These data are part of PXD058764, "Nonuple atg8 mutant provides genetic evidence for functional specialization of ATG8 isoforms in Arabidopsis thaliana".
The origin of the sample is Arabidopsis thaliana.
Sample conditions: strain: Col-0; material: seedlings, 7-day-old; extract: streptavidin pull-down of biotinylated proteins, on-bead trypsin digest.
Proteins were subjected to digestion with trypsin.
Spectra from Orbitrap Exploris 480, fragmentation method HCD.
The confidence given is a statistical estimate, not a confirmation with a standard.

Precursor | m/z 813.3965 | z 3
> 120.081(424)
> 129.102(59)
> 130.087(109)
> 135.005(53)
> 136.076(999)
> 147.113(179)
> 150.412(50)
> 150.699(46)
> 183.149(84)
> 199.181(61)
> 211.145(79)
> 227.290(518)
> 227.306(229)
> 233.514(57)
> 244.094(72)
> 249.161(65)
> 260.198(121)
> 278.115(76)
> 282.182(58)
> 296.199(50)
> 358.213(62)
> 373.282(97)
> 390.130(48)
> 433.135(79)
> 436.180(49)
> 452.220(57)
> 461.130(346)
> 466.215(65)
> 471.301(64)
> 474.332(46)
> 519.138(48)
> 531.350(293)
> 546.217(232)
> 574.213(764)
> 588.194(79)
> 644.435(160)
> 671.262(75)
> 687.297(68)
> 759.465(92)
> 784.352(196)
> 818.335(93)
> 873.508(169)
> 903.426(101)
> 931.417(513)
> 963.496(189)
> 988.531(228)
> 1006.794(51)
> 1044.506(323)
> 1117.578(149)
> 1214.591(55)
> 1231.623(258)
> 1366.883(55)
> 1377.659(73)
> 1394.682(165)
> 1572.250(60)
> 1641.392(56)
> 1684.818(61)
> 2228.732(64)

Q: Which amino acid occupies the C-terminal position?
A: Lysine, written K.

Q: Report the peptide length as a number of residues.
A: 21 residues in total.

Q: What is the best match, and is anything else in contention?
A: SC(mmts)SHIPLFIYNEDNDIGTIIK
Confidence: 0.99

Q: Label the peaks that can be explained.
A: 120.081: imm(F), 129.102: y1-18, 130.087: y1-17, 136.076: imm(Y), 147.113: y1, 183.149: internal IP-28, 211.145: internal IP, 244.094: internal NE, 260.198: y2, 278.115: internal YN, 358.213: internal PLF, 373.282: y3, 433.135: a4, 461.130: b4, 466.215: b8^2+, 471.301: internal IPLF, 474.332: y4, 531.350: y5, 546.217: a5, 574.213: b5, 644.435: y6, 671.262: b6, 759.465: y7, 784.352: b7, 873.508: y8, 903.426: a8, 931.417: b8, 988.531: y9, 1044.506: b9, 1117.578: y10, 1214.591: y11-17, 1231.623: y11, 1377.659: y12-17, 1394.682: y12

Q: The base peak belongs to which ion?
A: m/z 136.076 is labelled imm(Y), which refers to the immonium ion of tyrosine.

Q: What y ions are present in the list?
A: y1, y2, y3, y4, y5, y6, y7, y8, y9, y10, y11 and y12.

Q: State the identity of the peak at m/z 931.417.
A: That peak, m/z 931.417, is b8: the first 8 residues (SCSHIPLF), charge 1+.